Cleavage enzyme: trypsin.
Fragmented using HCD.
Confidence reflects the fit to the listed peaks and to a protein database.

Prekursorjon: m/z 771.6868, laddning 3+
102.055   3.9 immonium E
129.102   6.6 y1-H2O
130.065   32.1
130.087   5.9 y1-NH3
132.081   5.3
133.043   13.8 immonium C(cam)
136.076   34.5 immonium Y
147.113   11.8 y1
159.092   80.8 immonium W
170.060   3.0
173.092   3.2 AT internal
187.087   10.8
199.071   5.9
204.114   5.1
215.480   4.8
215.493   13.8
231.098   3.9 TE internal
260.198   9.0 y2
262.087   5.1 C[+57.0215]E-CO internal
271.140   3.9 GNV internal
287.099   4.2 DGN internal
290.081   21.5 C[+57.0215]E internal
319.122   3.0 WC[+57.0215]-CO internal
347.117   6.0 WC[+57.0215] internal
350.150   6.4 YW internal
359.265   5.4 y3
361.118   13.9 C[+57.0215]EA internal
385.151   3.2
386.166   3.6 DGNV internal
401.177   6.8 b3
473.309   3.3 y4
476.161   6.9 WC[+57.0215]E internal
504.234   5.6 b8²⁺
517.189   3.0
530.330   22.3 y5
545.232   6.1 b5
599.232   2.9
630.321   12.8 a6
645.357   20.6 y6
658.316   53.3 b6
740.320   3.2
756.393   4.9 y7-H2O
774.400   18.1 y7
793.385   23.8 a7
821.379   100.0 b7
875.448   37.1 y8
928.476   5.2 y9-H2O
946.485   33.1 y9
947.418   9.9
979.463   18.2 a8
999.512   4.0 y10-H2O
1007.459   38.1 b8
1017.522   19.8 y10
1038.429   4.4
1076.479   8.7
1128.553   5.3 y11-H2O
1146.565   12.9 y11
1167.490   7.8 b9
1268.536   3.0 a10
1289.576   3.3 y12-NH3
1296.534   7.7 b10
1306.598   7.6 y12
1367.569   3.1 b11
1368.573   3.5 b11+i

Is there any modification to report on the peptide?
Yes (carbamidomethylation on C9).

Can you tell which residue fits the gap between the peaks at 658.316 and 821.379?
Delta = 163.063; match: tyrosine (Y) (residue mass 163.063).

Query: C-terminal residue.
K (lysine).

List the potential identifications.
REDSGLYWC[+57.0215]EAATEDGNVLK
Posterior probability: 0.99
Other contenders: none found

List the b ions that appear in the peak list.
b3, b5, b6, b7, b8, b9, b10 and b11.

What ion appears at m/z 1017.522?
The ion y10 gives the peak at m/z 1017.522; it corresponds to the last 10 residues (AATEDGNVLK), charge 1+.

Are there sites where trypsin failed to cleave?
After R1; 1 in total.